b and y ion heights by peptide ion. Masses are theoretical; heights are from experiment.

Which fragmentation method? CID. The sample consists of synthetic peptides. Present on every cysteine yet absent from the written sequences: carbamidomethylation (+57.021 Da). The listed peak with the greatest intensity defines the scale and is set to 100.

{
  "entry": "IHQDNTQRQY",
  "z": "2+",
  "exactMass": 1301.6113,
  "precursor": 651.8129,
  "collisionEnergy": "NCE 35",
  "peakList": [[251.150,60,"b2"],[310.140,3,"y2"],[379.209,18,"b3"],[466.241,15,"y3"],[494.236,13,"b4"],[497.247,9,"b8^2+"],[526.741,4,"y8^2+"],[561.276,65,"b9^2+"],[594.299,6,"y4"],[595.271,90,"y9^2+"],[608.279,5,"b5"],[695.347,9,"y5"],[709.326,3,"b6"],[809.390,23,"y6"],[837.385,8,"b7"],[924.417,35,"y7"],[993.486,12,"b8"],[1052.476,100,"y8"]]
}

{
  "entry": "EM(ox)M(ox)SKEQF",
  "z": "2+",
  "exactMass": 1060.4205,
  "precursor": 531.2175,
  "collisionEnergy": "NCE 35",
  "peakList": [[166.086,91,"y1"],[276.145,25,"y4^2+"],[277.085,38,"b2"],[294.145,25,"y2"],[384.649,56,"b6^2+"],[393.179,9,"y6^2+"],[423.187,28,"y3"],[424.121,9,"b3"],[448.678,100,"b7^2+"],[466.696,9,"y7^2+"],[511.153,9,"b4"],[551.282,38,"y4"],[638.314,56,"y5"],[639.248,16,"b5"],[768.290,22,"b6"],[785.350,44,"y6"],[896.349,12,"b7"]]
}

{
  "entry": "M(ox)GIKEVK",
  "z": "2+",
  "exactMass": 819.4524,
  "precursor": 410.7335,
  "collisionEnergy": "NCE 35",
  "peakList": [[147.113,13,"y1"],[205.064,3,"b2"],[246.181,81,"y2"],[288.147,3,"b5^2+"],[318.148,10,"b3"],[375.224,6,"y3"],[446.243,13,"b4"],[503.319,10,"y4"],[575.286,100,"b5"],[674.354,23,"b6"]]
}

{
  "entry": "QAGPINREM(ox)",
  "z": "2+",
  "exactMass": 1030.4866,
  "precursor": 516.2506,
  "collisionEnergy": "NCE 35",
  "peakList": [[166.053,10,"y1"],[200.103,8,"b2"],[257.124,3,"b3"],[295.096,4,"y2"],[339.666,1,"y5^2+"],[388.192,23,"y6^2+"],[416.703,52,"y7^2+"],[433.728,4,"b8^2+"],[451.197,40,"y3"],[452.221,10,"y8^2+"],[467.261,5,"b5"],[565.240,100,"y4"],[678.324,5,"y5"],[737.405,2,"b7"],[775.377,11,"y6"],[832.398,26,"y7"],[866.448,8,"b8"],[903.435,3,"y8"]]
}

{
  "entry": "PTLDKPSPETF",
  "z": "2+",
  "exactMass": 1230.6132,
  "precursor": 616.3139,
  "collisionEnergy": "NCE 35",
  "peakList": [[199.108,11,"b2"],[267.134,18,"y2"],[312.192,4,"b3"],[326.687,2,"b6^2+"],[370.203,2,"b7^2+"],[396.177,4,"y3"],[403.208,1,"y7^2+"],[427.219,37,"b4"],[483.251,15,"b9^2+"],[493.229,39,"y4"],[517.264,3,"y9^2+"],[533.774,100,"b10^2+"],[555.314,54,"b5"],[567.787,25,"y10^2+"],[580.261,13,"y5"],[652.366,2,"b6"],[677.314,35,"y6"],[739.398,34,"b7"],[805.409,28,"y7"],[836.451,3,"b8"],[920.436,41,"y8"],[965.494,62,"b9"],[1033.520,79,"y9"],[1066.542,10,"b10"],[1134.568,26,"y10"]]
}

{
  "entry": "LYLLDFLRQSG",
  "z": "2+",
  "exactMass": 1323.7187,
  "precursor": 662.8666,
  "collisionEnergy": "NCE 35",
  "peakList": [[277.155,31,"b2"],[291.130,9,"y3"],[390.239,36,"b3"],[447.231,58,"y4"],[468.251,2,"y8^2+"],[503.323,15,"b4"],[517.805,7,"b8^2+"],[524.793,20,"y9^2+"],[560.315,29,"y5"],[581.835,28,"b9^2+"],[606.325,7,"y10^2+"],[618.350,22,"b5"],[625.351,100,"b10^2+"],[707.383,28,"y6"],[765.418,20,"b6"],[822.410,61,"y7"],[878.502,36,"b7"],[935.495,40,"y8"],[1034.603,38,"b8"],[1048.579,33,"y9"],[1162.662,13,"b9"],[1211.642,1,"y10"]]
}

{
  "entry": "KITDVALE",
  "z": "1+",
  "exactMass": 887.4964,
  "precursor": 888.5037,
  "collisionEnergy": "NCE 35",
  "peakList": [[343.234,3,"b3"],[458.261,14,"b4"],[557.329,28,"b5"],[628.366,33,"b6"],[647.325,2,"y6"],[741.451,100,"b7"],[760.409,2,"y7"]]
}

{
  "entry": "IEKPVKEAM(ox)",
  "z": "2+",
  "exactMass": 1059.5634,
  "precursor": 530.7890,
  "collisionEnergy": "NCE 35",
  "peakList": [[166.053,8,"y1"],[237.090,3,"y2"],[243.134,9,"b2"],[348.226,2,"b6^2+"],[371.229,3,"b3"],[409.726,71,"y7^2+"],[448.266,15,"b8^2+"],[468.282,8,"b4"],[474.247,9,"y8^2+"],[494.228,5,"y4"],[593.296,5,"y5"],[690.349,100,"y6"],[695.445,2,"b6"],[818.444,12,"y7"],[824.488,2,"b7"],[895.525,15,"b8"]]
}

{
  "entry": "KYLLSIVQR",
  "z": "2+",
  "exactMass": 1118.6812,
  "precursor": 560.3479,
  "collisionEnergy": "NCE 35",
  "peakList": [[175.119,3,"y1"],[292.166,12,"b2"],[303.178,5,"y2"],[402.246,16,"y3"],[405.250,13,"b3"],[473.292,3,"b8^2+"],[496.300,1,"y8^2+"],[515.330,18,"y4"],[518.334,27,"b4"],[602.362,80,"y5"],[605.366,5,"b5"],[715.446,68,"y6"],[718.450,7,"b6"],[817.518,4,"b7"],[828.530,100,"y7"],[945.577,5,"b8"],[991.594,96,"y8"]]
}

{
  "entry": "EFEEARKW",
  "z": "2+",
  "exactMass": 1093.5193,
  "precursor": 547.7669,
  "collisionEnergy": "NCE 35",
  "peakList": [[205.097,26,"y1"],[277.118,15,"b2"],[280.669,2,"y4^2+"],[333.192,13,"y2"],[345.190,43,"y5^2+"],[406.161,13,"b3"],[409.711,34,"y6^2+"],[445.722,47,"b7^2+"],[483.246,100,"y7^2+"],[489.293,30,"y3"],[535.203,13,"b4"],[560.330,49,"y4"],[606.241,4,"b5"],[689.373,51,"y5"],[762.342,17,"b6"],[818.416,57,"y6"],[890.437,53,"b7"]]
}

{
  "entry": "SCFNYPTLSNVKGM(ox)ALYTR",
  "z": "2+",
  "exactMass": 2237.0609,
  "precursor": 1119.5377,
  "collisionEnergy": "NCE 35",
  "peakList": [[439.230,4,"y3"],[552.314,8,"y4"],[623.351,8,"y5"],[672.245,24,"b5"],[783.919,20,"y14^2+"],[827.408,24,"y7"],[865.451,12,"y15^2+"],[922.472,8,"y16^2+"],[955.503,24,"y8"],[983.429,12,"b8"],[996.006,16,"y17^2+"],[1054.571,16,"y9"],[1070.461,12,"b9"],[1076.022,16,"y18^2+"],[1168.614,16,"y10"],[1255.646,32,"y11"],[1283.573,12,"b11"],[1368.730,8,"y12"],[1411.667,4,"b12"],[1469.778,8,"y13"],[1566.831,100,"y14"],[1729.894,8,"y15"],[1799.845,4,"b16"]]
}

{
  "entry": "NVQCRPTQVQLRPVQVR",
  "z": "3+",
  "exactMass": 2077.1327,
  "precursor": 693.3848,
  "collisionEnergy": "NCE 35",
  "peakList": [[214.119,3,"b2"],[274.187,2,"y2"],[299.687,2,"y5^2+"],[329.658,1,"b5^2+"],[342.177,4,"b3"],[377.738,4,"y6^2+"],[402.246,3,"y3"],[428.708,4,"b7^2+"],[434.280,8,"y7^2+"],[492.738,7,"b8^2+"],[498.309,4,"y8^2+"],[501.314,4,"y4"],[502.208,4,"b4"],[542.272,7,"b9^2+"],[547.843,12,"y9^2+"],[598.367,57,"y5"],[606.301,6,"b10^2+"],[611.873,11,"y10^2+"],[658.309,29,"b5"],[662.843,29,"b11^2+"],[710.923,100,"y12^2+"],[740.894,26,"b12^2+"],[754.468,2,"y6"],[755.362,2,"b6"],[788.973,3,"y13^2+"],[789.420,3,"b13^2+"],[838.954,15,"b14^2+"],[856.409,4,"b7"],[867.552,1,"y7"],[868.989,2,"y14^2+"],[902.984,71,"b15^2+"],[933.018,3,"y15^2+"],[952.518,54,"b16^2+"],[982.552,1,"y16^2+"],[984.468,11,"b8"],[1083.536,7,"b9"],[1211.595,4,"b10"],[1324.679,1,"b11"]]
}

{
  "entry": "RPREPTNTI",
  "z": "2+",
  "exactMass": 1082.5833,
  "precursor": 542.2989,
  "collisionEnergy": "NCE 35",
  "peakList": [[233.150,9,"y2"],[254.161,36,"b2"],[347.193,9,"y3"],[369.206,14,"b6^2+"],[410.262,59,"b3"],[426.228,41,"b7^2+"],[464.248,23,"y8^2+"],[476.752,100,"b8^2+"],[830.437,27,"y7"],[927.489,45,"y8"]]
}

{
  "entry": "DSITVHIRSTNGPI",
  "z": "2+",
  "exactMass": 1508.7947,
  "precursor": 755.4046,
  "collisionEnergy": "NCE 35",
  "peakList": [[229.155,1,"y2"],[383.708,1,"b7^2+"],[400.219,2,"y4"],[417.198,2,"b4"],[497.775,3,"y9^2+"],[547.309,2,"y10^2+"],[555.799,3,"b10^2+"],[588.299,2,"y6"],[597.833,5,"y11^2+"],[612.820,3,"b11^2+"],[641.331,10,"b12^2+"],[653.325,7,"b6"],[654.375,5,"y12^2+"],[689.857,27,"b13^2+"],[697.891,100,"y13^2+"],[744.400,10,"y7"],[766.409,6,"b7"],[857.484,13,"y8"],[922.510,4,"b8"],[994.543,29,"y9"],[1009.543,2,"b9"],[1093.611,7,"y10"],[1110.590,2,"b10"],[1194.659,3,"y11"],[1224.633,2,"b11"],[1281.655,2,"b12"]]
}